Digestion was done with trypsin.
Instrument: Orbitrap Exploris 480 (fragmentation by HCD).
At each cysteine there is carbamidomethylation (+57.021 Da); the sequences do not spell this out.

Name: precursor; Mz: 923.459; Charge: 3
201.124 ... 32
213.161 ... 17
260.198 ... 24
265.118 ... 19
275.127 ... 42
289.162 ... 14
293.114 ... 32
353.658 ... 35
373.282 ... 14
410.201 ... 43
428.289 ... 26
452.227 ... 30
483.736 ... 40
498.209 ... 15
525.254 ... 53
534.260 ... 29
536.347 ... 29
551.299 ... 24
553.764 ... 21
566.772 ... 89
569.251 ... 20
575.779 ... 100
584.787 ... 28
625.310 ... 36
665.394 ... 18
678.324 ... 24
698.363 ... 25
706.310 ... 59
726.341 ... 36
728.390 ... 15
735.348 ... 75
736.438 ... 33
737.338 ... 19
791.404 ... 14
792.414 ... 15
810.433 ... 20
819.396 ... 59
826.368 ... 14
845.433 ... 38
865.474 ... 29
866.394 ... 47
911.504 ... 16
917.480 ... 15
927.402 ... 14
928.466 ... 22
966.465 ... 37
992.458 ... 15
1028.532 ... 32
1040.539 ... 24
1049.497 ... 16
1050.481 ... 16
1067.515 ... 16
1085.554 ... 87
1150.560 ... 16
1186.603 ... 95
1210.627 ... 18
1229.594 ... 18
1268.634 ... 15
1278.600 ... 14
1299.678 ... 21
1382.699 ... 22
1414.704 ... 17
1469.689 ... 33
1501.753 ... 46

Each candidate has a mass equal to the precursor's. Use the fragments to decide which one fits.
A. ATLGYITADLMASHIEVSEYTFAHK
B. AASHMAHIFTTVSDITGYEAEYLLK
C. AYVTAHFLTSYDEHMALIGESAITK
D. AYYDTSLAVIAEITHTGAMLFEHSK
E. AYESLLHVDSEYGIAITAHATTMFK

B = AASHMAHIFTTVSDITGYEAEYLLK. Matched b and y ions per candidate: 1 for A, 24 for B, 0 for C, 0 for D and 2 for E.

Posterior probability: 99%
Assigned peaks: int(TV) = 201.124, y2+ = 260.198, int(YE-CO) = 265.118, int(YE) = 293.114, b7++ = 353.658, y3+ = 373.282, b8++ = 410.201, b9++ = 483.736, b5+ = 498.209, b10-H2O++ = 525.254, b10++ = 534.260, y4+ = 536.347, b6+ = 569.251, b11-H2O++ = 575.779, b11++ = 584.787, b12-H2O++ = 625.310, y5+ = 665.394, b7+ = 706.310, b14-H2O++ = 726.341, b14++ = 735.348, a8+ = 791.404, b8+ = 819.396, y7+ = 865.474, b9+ = 966.465, y8+ = 1028.532, b10-H2O+ = 1049.497, b10+ = 1067.515, y9+ = 1085.554, b11-H2O+ = 1150.560, y10+ = 1186.603, y11+ = 1299.678, y12+ = 1414.704, b14+ = 1469.689, y13+ = 1501.753
Likely co-fragmented peptide: HHWYLEPSMYESDVM[Oxidation]FFVYNR, 3+, precursor 922.74. Ions: b2+ = 275.127, y2+ = 289.162, y3+ = 452.227, y4+ = 551.299, y5+ = 698.363, y6+ = 845.433, b6+ = 866.394, b8+ = 1050.481